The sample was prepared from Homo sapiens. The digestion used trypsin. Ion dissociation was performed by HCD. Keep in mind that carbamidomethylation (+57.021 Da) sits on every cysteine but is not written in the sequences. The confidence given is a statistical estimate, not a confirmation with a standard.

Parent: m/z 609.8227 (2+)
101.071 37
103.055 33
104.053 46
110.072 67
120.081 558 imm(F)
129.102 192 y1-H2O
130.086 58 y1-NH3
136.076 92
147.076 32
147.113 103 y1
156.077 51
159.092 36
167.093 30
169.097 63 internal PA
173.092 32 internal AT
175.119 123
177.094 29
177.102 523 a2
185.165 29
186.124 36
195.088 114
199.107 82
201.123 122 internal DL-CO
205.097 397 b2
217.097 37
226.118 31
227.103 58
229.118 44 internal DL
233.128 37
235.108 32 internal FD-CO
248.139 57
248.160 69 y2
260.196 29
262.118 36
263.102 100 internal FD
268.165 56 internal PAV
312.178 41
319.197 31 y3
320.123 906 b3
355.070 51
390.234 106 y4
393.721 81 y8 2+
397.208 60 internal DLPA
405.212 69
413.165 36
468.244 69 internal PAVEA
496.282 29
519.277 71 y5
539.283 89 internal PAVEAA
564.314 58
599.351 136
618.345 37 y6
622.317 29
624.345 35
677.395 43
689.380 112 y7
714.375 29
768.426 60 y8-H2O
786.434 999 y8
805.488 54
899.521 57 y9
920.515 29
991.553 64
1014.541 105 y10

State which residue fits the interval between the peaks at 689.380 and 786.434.
The peaks are 97.054 apart, matching proline (P) with residue mass 97.053.

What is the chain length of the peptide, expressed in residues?
It contains 12 residues.

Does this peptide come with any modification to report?
No, nothing to report.

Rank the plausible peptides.
GFDLPAVEAATK (confidence 0.99)